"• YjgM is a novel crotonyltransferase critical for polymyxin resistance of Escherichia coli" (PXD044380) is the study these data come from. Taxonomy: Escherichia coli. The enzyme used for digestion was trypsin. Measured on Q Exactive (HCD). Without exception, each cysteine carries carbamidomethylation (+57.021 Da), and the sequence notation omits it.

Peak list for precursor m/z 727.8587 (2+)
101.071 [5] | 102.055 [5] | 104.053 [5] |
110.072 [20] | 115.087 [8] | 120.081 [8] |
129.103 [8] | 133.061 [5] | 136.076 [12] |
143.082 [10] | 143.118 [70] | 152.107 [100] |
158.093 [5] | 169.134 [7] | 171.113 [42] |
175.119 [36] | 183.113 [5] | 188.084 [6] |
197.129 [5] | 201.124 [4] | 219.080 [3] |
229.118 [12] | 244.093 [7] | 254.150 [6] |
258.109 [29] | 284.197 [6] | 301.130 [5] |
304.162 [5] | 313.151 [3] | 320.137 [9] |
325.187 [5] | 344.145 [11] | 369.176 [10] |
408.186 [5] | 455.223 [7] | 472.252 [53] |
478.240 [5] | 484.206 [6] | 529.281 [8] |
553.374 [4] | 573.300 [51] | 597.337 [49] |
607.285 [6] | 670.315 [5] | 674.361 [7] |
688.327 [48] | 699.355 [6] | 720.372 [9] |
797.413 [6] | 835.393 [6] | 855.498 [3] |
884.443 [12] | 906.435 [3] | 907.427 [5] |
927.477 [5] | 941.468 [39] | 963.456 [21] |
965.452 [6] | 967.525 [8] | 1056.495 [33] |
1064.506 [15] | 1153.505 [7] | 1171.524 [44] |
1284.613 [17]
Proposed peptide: GILDDGK(+68.03)DTPAER
Assignment confidence: 0.90
Monoisotopic mass: 1453.7049 Da | Mass error: -1.4 ppm | Explained intensity: 56% | Bond coverage: 11 of 12
Fragment annotation: 102.055 (E immonium), 143.118 (a2), 158.093 (y1-NH3), 171.113 (b2), 175.119 (y1), 201.124 (int LD-CO), 229.118 (int LD), 254.150 (int GK(+68.03)), 284.197 (b3), 304.162 (y2), 344.145 (int LDD), 369.176 (int DGK(+68.03)), 455.223 (y4-NH3), 472.252 (y4), 484.206 (int DDGK(+68.03)), 573.300 (y5), 670.315 (y6-H2O), 688.327 (y6), 699.355 (y12++), 884.443 (y7), 941.468 (y8), 965.452 (b9-H2O), 1056.495 (y9), 1153.505 (y10-H2O), 1171.524 (y10), 1284.613 (y11)